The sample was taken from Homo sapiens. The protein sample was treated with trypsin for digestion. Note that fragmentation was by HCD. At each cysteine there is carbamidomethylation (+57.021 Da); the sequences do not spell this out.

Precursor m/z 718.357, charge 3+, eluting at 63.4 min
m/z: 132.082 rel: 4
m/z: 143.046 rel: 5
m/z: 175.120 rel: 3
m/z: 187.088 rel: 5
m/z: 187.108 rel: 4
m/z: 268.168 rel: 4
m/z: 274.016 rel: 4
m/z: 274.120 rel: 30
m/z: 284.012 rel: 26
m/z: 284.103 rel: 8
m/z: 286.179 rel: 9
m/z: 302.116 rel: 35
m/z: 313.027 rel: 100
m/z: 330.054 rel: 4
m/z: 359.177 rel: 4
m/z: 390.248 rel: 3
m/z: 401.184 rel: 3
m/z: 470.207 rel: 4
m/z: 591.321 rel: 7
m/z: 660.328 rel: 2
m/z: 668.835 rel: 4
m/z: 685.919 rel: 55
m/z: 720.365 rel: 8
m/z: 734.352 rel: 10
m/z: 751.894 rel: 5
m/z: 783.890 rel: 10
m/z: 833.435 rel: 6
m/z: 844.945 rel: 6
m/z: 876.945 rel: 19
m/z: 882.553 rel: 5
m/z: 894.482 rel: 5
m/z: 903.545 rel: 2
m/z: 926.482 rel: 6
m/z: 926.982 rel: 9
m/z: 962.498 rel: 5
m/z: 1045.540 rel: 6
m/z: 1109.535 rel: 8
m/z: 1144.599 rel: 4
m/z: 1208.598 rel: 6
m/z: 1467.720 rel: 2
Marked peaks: y1 (175.120) | y3 (390.248) | y5 (591.321) | y6 (720.365) | y8 (962.498) | y9 (1109.535) | y10 (1208.598) | y11++ (668.835) | y12 (1467.720) | y12++ (734.352) | y13++ (783.890) | y14++ (833.435) | y15++ (876.945) | y16++ (926.482) | b2 (302.116) | b3 (401.184) | y9-CH4SO (1045.540) | y10-CH4SO (1144.599) | y11-NH3++ (660.328) | y13-CH4SO++ (751.894) | y15-CH4SO++ (844.945) | y16-CH4SO++ (894.482) | b2-H2O (284.103) | b4-H2O (470.207) | a2 (274.120) | int(VS) (187.108) | int(VSV-H2O) (268.168) | int(VSV) (286.179) | int(VMQ) (359.177) | y16++ M+1 (926.982)
Possible identities: {"DWVSVVMQVM[+15.9949]ELESNSKR": "99%"}
PTMs: oxidation on M10
Calculated mass: 2152.0293 Da
Matched intensity: 53%
From protein: Angiopoietin-related protein 7 (ANGPTL7, O43827)
Protein's organism: Homo sapiens
Neutral mass: 2152.049 Da